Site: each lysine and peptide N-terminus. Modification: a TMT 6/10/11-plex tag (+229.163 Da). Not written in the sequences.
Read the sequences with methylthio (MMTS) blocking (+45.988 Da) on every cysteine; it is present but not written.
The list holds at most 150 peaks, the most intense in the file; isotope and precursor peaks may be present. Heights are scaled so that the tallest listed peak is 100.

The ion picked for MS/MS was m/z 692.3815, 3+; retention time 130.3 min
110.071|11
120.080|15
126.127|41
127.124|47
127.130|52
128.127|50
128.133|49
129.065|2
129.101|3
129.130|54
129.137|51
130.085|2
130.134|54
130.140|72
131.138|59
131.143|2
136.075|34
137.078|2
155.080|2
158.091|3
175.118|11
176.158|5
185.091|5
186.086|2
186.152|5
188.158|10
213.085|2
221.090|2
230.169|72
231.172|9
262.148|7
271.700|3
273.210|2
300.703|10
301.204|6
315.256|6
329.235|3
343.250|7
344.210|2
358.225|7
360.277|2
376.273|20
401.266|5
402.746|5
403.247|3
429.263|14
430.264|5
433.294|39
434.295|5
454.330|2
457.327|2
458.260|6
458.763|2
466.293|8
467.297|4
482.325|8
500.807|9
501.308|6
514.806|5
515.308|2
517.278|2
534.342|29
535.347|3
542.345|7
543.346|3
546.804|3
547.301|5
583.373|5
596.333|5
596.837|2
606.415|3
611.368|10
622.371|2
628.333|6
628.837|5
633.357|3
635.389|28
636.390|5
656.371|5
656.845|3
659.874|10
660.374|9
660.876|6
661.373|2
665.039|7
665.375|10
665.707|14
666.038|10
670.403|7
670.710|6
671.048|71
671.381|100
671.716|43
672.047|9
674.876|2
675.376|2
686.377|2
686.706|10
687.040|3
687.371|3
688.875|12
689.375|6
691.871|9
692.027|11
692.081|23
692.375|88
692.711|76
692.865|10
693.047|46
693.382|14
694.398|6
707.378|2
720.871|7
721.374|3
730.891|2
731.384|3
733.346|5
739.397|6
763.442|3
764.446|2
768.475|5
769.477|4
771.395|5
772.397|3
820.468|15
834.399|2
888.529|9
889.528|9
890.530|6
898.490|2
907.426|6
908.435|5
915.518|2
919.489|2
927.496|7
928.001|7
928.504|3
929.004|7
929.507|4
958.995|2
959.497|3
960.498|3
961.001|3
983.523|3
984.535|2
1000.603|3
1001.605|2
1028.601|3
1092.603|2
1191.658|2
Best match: LREM[+15.9949]FGLYGQTTGK
Reliability: 0.99
Modified residues: oxidation on M4
Mass error: -2.9 ppm
Explained intensity: 73%
Fragment annotation:
671.381 → prec-CH4SO(3+) isotope
692.375 → prec(3+)
692.711 → prec(3+) isotope
230.169 → whole tag
130.140 → reporter
671.048 → prec-CH4SO(3+)
131.138 → reporter
129.130 → reporter
130.134 → reporter
127.130 → reporter
129.137 → reporter
128.127 → reporter
128.133 → reporter
127.124 → reporter
693.047 → prec(3+) 2nd isotope
671.716 → prec-CH4SO(3+) 2nd isotope
126.127 → reporter
433.294 → y2
136.075 → imm. Y
534.342 → y3
635.389 → y4
376.273 → y1
820.468 → y6
120.080 → imm. F
693.382 → prec(3+) 3rd isotope
611.368 → b3-NH3
686.706 → prec-NH3(3+)
672.047 → prec-CH4SO(3+) 3rd isotope
231.172 → whole tag isotope
482.325 → b2-NH3
720.871 → b10(2+)
343.250 → b1
628.333 → b8(2+)
315.256 → a1
771.395 → b11(2+)
636.390 → y4 isotope
628.837 → b8(2+) isotope
434.295 → y2 isotope
535.347 → y3 isotope
1028.601 → b7-CH4SO
546.804 → b7(2+)
687.040 → prec-NH3(3+) isotope
656.845 → b9(2+)
721.374 → b10(2+) isotope
763.442 → y5
983.523 → y7
687.371 → prec-NH3(3+) 2nd isotope
686.377 → prec-H2O(3+)
984.535 → y7 isotope
764.446 → y5 isotope
915.518 → b6-CH4SO
131.143 → reporter
1191.658 → b8-CH4SO
1092.603 → b7
137.078 → imm. Y isotope

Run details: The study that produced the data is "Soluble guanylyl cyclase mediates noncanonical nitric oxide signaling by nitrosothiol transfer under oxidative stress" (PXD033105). Species listed for the study: Mus musculus and Rattus norvegicus. The study asks how soluble guanylyl cyclase (GC1) alpha subunit transfers nitrosothiols to other proteins (transnitrosation) under oxidative stress, including to oxidized thioredoxin 1 and RhoA. Cysteine S-nitrosation targets were identified by TMT-labelled quantitative proteomics with biotin-switch enrichment of modified peptides. Proteolysis: trypsin. The mass spectrometer used for acquisition was Q Exactive HF.